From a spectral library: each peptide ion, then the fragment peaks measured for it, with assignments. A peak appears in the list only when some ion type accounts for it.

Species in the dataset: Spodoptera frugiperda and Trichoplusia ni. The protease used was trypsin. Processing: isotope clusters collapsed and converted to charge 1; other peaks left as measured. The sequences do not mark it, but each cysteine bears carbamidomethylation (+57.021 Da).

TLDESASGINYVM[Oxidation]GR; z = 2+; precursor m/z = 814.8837
136.076 / 34 (immonium Y), 158.092 / 10 (y1-NH3), 175.119 / 42 (y1), 187.144 / 100 (a2), 215.139 / 34 (b2),
232.141 / 14 (y2), 314.099 / 13 (internal DES-H2O), 330.167 / 31 (b3), 332.109 / 13 (internal DES), 379.176 / 14 (y3),
691.354 / 27 (y6-CH4SO), 755.352 / 23 (y6), 861.458 / 35 (y8-CH4SO), 925.459 / 16 (y8), 948.490 / 55 (y9-CH4SO),
1012.488 / 22 (y9), 1019.528 / 29 (y10-CH4SO), 1083.521 / 11 (y10), 1106.555 / 32 (y11-CH4SO), 1170.552 / 12 (y11),
1350.630 / 23 (y13-CH4SO)
How sure: confident

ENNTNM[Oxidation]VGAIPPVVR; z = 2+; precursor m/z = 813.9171
158.092 / 6 (y1-NH3), 175.119 / 20 (y1), 197.128 / 12 (internal PV), 216.098 / 5 (a2), 226.082 / 4 (b2-H2O),
244.093 / 5 (b2), 262.086 / 5 (internal NM[Oxidation]), 274.188 / 4 (y2), 294.181 / 3 (internal PPV), 340.124 / 3 (b3-H2O),
393.249 / 3 (internal PPVV), 441.171 / 4 (b4-H2O), 470.312 / 6 (y4), 550.335 / 11 (y5-NH3), 567.361 / 100 (y5),
680.445 / 11 (y6), 702.245 / 10 (b6-H2O), 751.482 / 9 (y7), 808.504 / 56 (y8), 907.573 / 21 (y9),
990.609 / 8 (y10-CH4SO), 1054.606 / 3 (y10), 1104.654 / 9 (y11-CH4SO), 1168.657 / 3 (y11), 1205.697 / 3 (y12-CH4SO)
How sure: confident

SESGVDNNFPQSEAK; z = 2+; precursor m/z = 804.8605
120.081 / 3 (immonium F), 129.102 / 16 (y1-H2O), 130.086 / 6 (y1-NH3), 145.060 / 5 (internal SG), 147.113 / 12 (y1),
189.087 / 26 (a2), 199.071 / 4 (b2-H2O), 200.140 / 3 (y2-H2O), 201.124 / 3 (y2-NH3), 217.082 / 35 (b2),
218.150 / 17 (y2), 226.119 / 14 (internal PQ), 229.093 / 2 (internal NN), 230.077 / 4 (internal DN), 244.129 / 8 (internal SGV),
286.103 / 4 (b3-H2O), 295.140 / 2 (internal PQS-H2O), 304.114 / 6 (b3), 313.151 / 8 (internal PQS), 329.181 / 5 (y3-H2O),
343.123 / 19 (b4-H2O), 347.192 / 4 (y3), 359.157 / 8 (internal SGVD), 361.135 / 8 (b4), 432.209 / 7 (a5),
434.225 / 22 (y4), 442.194 / 15 (b5-H2O), 460.202 / 3 (b5), 491.186 / 4 (internal DNNF), 513.229 / 7 (internal PQSEA),
545.257 / 3 (y5-NH3), 562.286 / 5 (y5), 641.330 / 5 (y6-H2O), 659.336 / 100 (y6), 920.446 / 11 (y8),
1017.465 / 3 (y9-NH3), 1034.488 / 14 (y9), 1132.494 / 8 (y10-NH3), 1149.516 / 27 (y10), 1305.609 / 4 (y12),
1392.642 / 3 (y13)
How sure: confident

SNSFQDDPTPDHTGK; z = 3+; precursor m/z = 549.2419
110.072 / 100 (immonium H), 120.081 / 33 (immonium F), 129.102 / 40 (y1-H2O), 130.087 / 19 (y1-NH3), 147.113 / 26 (y1),
171.113 / 17 (internal PT-CO), 174.087 / 6 (a2), 181.097 / 19 (internal PT-H2O), 185.056 / 15 (b2-NH3), 199.108 / 14 (internal PT),
202.082 / 28 (b2), 204.135 / 6 (y2), 213.087 / 5 (internal DP), 239.114 / 7 (internal HT), 244.093 / 14 (internal QD),
271.104 / 8 (b3-H2O), 276.134 / 7 (internal FQ), 289.114 / 7 (b3), 305.183 / 9 (y3), 350.146 / 5 (internal PDH),
359.120 / 9 (internal QDD), 424.230 / 6 (y4-H2O), 442.242 / 16 (y4), 636.316 / 13 (y6-H2O), 654.321 / 62 (y6),
755.371 / 7 (y7), 834.412 / 8 (y8-H2O), 852.422 / 20 (y8)
How sure: confident